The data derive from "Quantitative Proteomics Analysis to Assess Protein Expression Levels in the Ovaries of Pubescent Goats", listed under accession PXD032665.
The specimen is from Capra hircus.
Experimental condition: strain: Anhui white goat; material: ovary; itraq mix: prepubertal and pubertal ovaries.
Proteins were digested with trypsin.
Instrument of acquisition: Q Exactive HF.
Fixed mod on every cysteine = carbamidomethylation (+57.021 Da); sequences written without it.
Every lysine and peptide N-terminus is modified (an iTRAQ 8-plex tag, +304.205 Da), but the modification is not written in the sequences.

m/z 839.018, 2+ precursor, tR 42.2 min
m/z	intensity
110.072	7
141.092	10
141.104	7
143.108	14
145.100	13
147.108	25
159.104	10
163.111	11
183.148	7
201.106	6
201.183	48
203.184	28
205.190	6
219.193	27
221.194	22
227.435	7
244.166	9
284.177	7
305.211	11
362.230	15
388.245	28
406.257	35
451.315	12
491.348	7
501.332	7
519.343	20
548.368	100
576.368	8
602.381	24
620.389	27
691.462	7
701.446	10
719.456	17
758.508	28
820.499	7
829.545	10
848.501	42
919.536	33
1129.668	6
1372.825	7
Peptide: TLTVEAPLPK (very high, 99%)
Modified residues: only the fixed ones | Calculated mass: 1676.0334 Da | Cleavages seen: 8 of 9 | Observed mass: 1676.021 Da
Interpreted peaks: y1 (451.315) | y2 (548.368) | y4 (758.508) | y5 (829.545) | b1 (406.257) | b2 (519.343) | b3 (620.389) | b4 (719.456) | b5 (848.501) | b6 (919.536) | b8 (1129.668) | b2-18 (501.332) | b3-18 (602.381) | b4-18 (701.446) | a2 (491.348) | a4 (691.462) | a5 (820.499) | cleaved tag (305.211)